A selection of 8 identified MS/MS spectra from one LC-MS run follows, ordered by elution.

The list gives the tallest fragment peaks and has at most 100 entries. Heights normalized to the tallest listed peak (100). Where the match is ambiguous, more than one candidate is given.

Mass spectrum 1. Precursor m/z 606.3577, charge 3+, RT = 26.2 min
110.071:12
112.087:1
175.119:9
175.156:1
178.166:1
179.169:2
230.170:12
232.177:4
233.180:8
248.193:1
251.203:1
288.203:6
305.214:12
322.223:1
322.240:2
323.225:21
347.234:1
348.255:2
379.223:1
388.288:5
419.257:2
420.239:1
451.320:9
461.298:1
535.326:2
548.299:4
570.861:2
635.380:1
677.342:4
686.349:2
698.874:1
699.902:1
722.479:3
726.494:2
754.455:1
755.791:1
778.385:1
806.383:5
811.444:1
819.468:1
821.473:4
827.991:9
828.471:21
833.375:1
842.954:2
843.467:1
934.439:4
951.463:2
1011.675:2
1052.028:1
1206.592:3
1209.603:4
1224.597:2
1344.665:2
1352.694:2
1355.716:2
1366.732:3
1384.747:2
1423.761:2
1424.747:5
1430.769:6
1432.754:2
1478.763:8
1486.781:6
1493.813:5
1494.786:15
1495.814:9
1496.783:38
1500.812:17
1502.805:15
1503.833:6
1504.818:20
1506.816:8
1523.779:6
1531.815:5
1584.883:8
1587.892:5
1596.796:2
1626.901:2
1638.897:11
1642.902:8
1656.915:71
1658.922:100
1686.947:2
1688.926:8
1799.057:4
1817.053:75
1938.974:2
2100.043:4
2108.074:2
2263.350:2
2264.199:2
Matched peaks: 451.32 y1 +K(tmtpro), 1011.68 y3 +QK(tmtpro), 570.86 y4(2+) +E, 635.38 y5(2+) +E, 699.90 y6(2+) +E, 419.26 b1 +(tmtpro)-N, 548.30 b2 +E, 677.34 b3 +E, 806.38 b4 +E, 934.44 b5 +Q, 1366.73 b6 +K(tmtpro), 778.39 a4, 1817.05 prec, 305.21 tag ion
Best hit: (tmtpro)-NEEEQK(tmtpro)K(tmtpro) (fairly high)
Mods: a TMTpro tag on the N-terminus, a TMTpro tag on K6 and a TMTpro tag on K7
Chemical formula: C60[13C]21H136N14[15N]6O25
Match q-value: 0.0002
Protein match: Rho guanine nucleotide exchange factor 25 (Arhgef25, Q6P720)
Location: 188-194
Order not shown by the fragments: none

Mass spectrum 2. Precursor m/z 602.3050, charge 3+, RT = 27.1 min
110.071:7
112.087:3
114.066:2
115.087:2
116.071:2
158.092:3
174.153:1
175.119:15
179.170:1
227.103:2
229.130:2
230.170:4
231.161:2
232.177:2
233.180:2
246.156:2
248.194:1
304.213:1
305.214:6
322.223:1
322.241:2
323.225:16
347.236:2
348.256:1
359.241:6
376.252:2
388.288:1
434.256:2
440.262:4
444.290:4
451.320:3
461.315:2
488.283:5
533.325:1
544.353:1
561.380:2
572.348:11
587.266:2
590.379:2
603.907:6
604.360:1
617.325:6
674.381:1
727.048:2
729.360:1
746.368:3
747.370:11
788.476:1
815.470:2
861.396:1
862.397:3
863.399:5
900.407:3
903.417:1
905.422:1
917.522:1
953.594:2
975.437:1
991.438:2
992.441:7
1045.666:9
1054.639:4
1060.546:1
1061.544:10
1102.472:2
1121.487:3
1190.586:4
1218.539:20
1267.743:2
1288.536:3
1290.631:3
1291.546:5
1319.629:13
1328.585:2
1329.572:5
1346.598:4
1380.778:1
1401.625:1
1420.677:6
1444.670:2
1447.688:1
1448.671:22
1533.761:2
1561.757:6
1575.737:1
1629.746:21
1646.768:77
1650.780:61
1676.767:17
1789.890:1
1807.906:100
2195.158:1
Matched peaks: 175.12 y1 +R, 246.16 y2 +A, 359.24 y3 +L, 488.28 y4 +E, 617.33 y5 +E, 746.37 y6 +E, 861.40 y7 +D, 461.32 b1 +(tmtpro)-R, 231.16 b1(2+), 815.47 b4 +QPE, 158.09 y1-NH3, 229.13 y2-NH3, 572.35 b2-NH3, 561.38 a2, 112.09 immonium R-NH3, 305.21 tag ion
Best hit: (tmtpro)-RQPEEDEEELAR (fairly high)
Mods: a TMTpro tag on the N-terminus
Chemical formula: C68[13C]7H122N20[15N]2O29
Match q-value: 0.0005
Protein match: AP-3 complex subunit delta-1 (Ap3d1, F7F0K5)
Location: 656-667
Order not shown by the fragments: Q2-E4

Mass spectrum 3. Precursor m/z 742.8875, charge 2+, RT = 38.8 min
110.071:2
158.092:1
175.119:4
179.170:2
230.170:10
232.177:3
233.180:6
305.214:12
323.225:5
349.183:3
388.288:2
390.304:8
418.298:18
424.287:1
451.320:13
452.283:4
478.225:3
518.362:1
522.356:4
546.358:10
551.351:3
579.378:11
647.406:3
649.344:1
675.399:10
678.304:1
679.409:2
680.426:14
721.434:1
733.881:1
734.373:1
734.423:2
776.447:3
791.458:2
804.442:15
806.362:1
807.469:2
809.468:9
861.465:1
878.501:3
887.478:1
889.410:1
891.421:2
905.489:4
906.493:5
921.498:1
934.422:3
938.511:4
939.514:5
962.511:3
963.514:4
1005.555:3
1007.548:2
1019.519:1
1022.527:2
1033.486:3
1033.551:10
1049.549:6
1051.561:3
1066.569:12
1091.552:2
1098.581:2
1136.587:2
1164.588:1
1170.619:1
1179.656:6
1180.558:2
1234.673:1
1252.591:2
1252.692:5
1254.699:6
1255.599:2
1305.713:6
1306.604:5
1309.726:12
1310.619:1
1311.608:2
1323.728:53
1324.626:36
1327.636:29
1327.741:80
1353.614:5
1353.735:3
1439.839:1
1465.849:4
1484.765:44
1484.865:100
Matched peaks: 175.12 y1 +R, 349.18 y3 +SS, 478.23 y4 +E, 678.30 y6 +AE, 806.36 y7 +Q, 934.42 y8 +Q, 1033.49 y9 +V, 452.28 b1 +(tmtpro)-F, 551.35 b2 +V, 679.41 b3 +Q, 807.47 b4 +Q, 878.50 b5 +A, 1007.55 b6 +E, 1136.59 b7 +E, 158.09 y1-NH3, 424.29 a1, 733.88 prec-H2O(2+), 734.37 prec-NH3(2+), 1484.77 prec, 305.21 tag ion
Best hit: (tmtpro)-FVQQAEESSR (fairly high)
Mods: a TMTpro tag on the N-terminus
Chemical formula: C57[13C]7H102N16[15N]2O22
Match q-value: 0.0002
Protein match: Peroxisomal membrane protein PEX13 (Pex13, D4A2Y9)
Location: 118-127
Order not shown by the fragments: none
Further peaks fit a co-eluting peptide: (tmtpro)-LQEETGAK(tmtpro) (2+, m/z 742.43): 451.32 y1, 522.36 y2, 546.36 b2, 579.38 y3, 675.40 b3, 680.43 y4, 804.44 b4, 809.47 y5, 905.49 b5, 938.51 y6, 962.51 b6, 1033.55 b7, 1066.57 y7

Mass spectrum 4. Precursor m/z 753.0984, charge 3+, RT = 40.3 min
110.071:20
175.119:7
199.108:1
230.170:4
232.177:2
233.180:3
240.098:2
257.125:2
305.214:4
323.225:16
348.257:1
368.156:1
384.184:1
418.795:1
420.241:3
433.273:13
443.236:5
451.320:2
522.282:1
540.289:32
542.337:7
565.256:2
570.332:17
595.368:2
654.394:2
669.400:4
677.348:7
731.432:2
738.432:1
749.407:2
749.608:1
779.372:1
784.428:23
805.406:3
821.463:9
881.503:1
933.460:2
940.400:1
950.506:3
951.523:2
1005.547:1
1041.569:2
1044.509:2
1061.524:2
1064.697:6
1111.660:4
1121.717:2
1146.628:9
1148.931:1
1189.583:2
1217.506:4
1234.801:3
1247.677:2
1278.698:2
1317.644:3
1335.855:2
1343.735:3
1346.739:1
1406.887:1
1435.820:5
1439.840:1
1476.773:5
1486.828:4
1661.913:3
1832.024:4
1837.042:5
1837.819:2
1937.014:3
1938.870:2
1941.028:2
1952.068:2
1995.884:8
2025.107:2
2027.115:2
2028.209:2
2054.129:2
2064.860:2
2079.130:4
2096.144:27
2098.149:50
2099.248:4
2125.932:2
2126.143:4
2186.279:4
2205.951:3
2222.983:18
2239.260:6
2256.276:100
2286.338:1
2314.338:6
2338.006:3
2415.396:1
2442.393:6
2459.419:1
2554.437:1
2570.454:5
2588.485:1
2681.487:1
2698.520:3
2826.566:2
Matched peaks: 175.12 y1 +R, 595.37 y5, 821.46 y7 +PE, 950.51 y8 +E, 1146.63 y10 +PV, 1247.68 y11 +T, 420.24 b1 +(tmtpro)-D, 1111.66 b5, 654.39 b7(2+) +PV, 881.50 b11(2+), 110.07 immonium H, 305.21 tag ion
Best hit: (tmtpro)-DTGK(tmtpro)TPVEPEVAIHR (fairly high)
Mods: a TMTpro tag on the N-terminus and a TMTpro tag on K4
Chemical formula: C87[13C]14H167N23[15N]4O30
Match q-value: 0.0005
Order not shown by the fragments: T2-K4, P6-V7, P9-E10, A12-H14

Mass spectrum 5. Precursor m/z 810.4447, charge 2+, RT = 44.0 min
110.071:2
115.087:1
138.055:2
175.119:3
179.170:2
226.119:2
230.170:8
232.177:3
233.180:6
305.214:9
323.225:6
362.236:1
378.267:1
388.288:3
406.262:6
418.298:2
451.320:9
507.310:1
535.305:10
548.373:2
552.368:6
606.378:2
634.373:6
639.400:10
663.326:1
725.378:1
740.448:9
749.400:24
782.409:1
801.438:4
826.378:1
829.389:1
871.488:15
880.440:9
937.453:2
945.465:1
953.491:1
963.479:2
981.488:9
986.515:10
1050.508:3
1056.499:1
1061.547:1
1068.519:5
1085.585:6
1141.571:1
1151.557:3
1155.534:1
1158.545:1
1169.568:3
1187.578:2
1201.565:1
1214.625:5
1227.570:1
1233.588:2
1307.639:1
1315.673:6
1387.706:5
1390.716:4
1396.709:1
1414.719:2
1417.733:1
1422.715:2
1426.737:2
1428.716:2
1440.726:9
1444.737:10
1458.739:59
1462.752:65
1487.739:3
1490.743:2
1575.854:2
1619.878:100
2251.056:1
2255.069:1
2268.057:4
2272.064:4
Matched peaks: 451.32 y1 +K(tmtpro), 552.37 y2 +T, 639.40 y3 +S, 740.45 y4 +T, 871.49 y5 +M, 986.52 y6 +D, 1085.59 y7 +V, 1214.63 y8 +E, 406.26 b1 +(tmtpro)-T, 535.31 b2 +E, 634.37 b3 +V, 749.40 b4 +D, 880.44 b5 +M, 981.49 b6 +T, 1068.52 b7 +S, 1169.57 b8 +T, 963.48 b6-H2O, 1050.51 b7-H2O, 1151.56 b8-H2O, 378.27 a1, 507.31 a2, 606.38 a3, 953.49 a6, 1141.57 a8, 801.44 prec-H2O(2+), 1619.88 prec, 305.21 tag ion
Best hit: (tmtpro)-TEVDMTSTK(tmtpro) (high)
Mods: a TMTpro tag on the N-terminus and a TMTpro tag on K9
Chemical formula: C56[13C]14H120N12[15N]4O24S
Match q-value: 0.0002
Protein match: Leucine rich adaptor protein 1 (Lurap1, D4A8G3)
Location: 183-191
Order not shown by the fragments: none

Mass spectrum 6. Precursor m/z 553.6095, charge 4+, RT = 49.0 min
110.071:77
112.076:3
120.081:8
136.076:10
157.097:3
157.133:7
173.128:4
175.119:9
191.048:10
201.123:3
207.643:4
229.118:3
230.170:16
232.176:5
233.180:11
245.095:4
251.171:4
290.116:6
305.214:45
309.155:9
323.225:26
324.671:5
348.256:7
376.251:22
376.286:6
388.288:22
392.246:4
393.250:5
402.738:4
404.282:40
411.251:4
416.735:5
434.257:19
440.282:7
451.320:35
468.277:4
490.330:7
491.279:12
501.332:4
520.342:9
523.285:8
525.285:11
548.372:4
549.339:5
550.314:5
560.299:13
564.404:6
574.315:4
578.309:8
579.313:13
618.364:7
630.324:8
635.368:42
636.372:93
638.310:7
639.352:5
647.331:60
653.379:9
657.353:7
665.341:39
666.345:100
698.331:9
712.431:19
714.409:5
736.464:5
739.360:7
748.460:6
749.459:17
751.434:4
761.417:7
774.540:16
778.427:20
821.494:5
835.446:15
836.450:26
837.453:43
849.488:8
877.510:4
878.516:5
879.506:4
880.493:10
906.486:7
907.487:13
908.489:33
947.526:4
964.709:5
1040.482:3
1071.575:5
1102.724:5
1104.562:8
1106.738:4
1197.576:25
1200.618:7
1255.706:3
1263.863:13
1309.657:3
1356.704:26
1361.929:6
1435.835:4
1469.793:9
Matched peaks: 451.32 y1 +K(tmtpro), 564.40 y2 +L, 774.54 y4 +PL, 1263.86 y6 +GK(tmtpro), 404.28 b1 +(tmtpro)-V, 501.33 b2 +P, 712.43 b4 +PN, 849.49 b5 +H, 416.74 b5-NH3(2+), 376.29 a1, 821.49 a5, 110.07 immonium H, 305.21 tag ion
Best hit: (tmtpro)-VPPNHVGK(tmtpro)PLLK(tmtpro) (high)
Mods: a TMTpro tag on the N-terminus, a TMTpro tag on K8 and a TMTpro tag on K12
Chemical formula: C85[13C]21H178N20[15N]6O23
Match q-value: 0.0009
Protein match: Protein FAM98A (Fam98a, Q5FWT1)
Location: 182-193
Order not shown by the fragments: P3-N4, G7-K8, P9-L10

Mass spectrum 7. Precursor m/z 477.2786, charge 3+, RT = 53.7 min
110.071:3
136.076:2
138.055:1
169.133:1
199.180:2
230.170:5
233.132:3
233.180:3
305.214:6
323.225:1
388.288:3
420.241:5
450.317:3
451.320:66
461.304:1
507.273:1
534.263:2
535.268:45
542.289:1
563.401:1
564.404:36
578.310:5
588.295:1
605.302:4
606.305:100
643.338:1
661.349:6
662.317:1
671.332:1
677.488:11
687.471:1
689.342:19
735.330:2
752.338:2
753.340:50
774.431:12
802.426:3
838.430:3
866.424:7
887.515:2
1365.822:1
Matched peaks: 451.32 y1 +K(tmtpro), 564.40 y2 +L, 677.49 y3 +L, 420.24 b1 +(tmtpro)-D, 535.27 b2 +D, 606.31 b3 +A, 753.34 b4 +M(ox), 866.42 b5 +L, 588.30 b3-H2O, 689.34 b4-CH4SO, 735.33 b4-H2O, 802.43 b5-CH4SO, 507.27 a2, 578.31 a3, 838.43 a5, 305.21 tag ion
Best hit: (tmtpro)-DDAM(ox)LLK(tmtpro) (high)
Mods: a TMTpro tag on the N-terminus, oxidation on M4 and a TMTpro tag on K7
Chemical formula: C50[13C]14H110N10[15N]4O19S
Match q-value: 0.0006
Order not shown by the fragments: none

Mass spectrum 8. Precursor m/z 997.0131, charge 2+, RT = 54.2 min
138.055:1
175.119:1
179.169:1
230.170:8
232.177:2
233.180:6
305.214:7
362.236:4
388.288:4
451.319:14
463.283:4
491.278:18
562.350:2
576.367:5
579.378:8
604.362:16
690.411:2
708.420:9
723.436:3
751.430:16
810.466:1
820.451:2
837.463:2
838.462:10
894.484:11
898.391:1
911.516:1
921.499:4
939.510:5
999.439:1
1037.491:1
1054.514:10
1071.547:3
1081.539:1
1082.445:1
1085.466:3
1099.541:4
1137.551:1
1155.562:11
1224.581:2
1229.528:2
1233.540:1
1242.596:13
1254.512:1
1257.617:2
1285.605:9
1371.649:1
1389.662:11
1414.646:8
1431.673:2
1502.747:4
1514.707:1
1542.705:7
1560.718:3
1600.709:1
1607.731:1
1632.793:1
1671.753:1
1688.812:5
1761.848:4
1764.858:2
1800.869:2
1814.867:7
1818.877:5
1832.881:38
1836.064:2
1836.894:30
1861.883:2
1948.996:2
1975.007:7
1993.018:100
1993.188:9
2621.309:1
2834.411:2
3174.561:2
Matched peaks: 451.32 y1 +K(tmtpro), 579.38 y2 +Q, 708.42 y3 +E, 837.46 y4 +E, 894.48 y5 +G, 1054.51 y6 +C(cam), 1155.56 y7 +T, 1242.60 y8 +S, 1389.66 y9 +F, 1502.75 y10 +I, 362.24 b1 +(tmtpro)-G, 491.28 b2 +E, 604.36 b3 +I, 751.43 b4 +F, 838.46 b5 +S, 939.51 b6 +T, 1099.54 b7 +C(cam), 1285.61 b9 +GE, 1414.65 b10 +E, 1542.71 b11 +Q, 562.35 y2-NH3, 690.41 y3-H2O, 1037.49 y6-NH3, 1137.55 y7-H2O, 1224.58 y8-H2O, 1371.65 y9-H2O, 820.45 b5-H2O, 921.50 b6-H2O, 1081.54 b7-H2O, 463.28 a2, 576.37 a3, 723.44 a4, 810.47 a5, 911.52 a6, 1071.55 a7, 1257.62 a9, 1514.71 a11, 1993.02 prec, 305.21 tag ion
Best hit: (tmtpro)-GEIFSTC(cam)GEEQK(tmtpro) (high)
Mods: a TMTpro tag on the N-terminus, carbamidomethylation on C7 and a TMTpro tag on K12
Chemical formula: C73[13C]14H139N17[15N]4O29S
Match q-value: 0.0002
Protein match: Microtubule-actin cross-linking factor 1 (Macf1, D3ZHV2)
Location: 3778-3789
Order not shown by the fragments: none

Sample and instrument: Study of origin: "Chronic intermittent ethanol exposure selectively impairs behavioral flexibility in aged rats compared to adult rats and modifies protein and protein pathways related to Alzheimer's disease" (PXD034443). The material is from Rattus norvegicus. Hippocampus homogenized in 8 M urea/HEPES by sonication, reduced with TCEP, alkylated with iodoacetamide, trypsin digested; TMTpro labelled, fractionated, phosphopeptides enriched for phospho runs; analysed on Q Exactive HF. Recorded for this sample: material: hippocampus; time: aged (70 weeks old at start); tmt mix: ethanol gavage and water gavage rats; fraction: 21. Proteins were digested with trypsin. Acquisition was done on Q Exactive HF.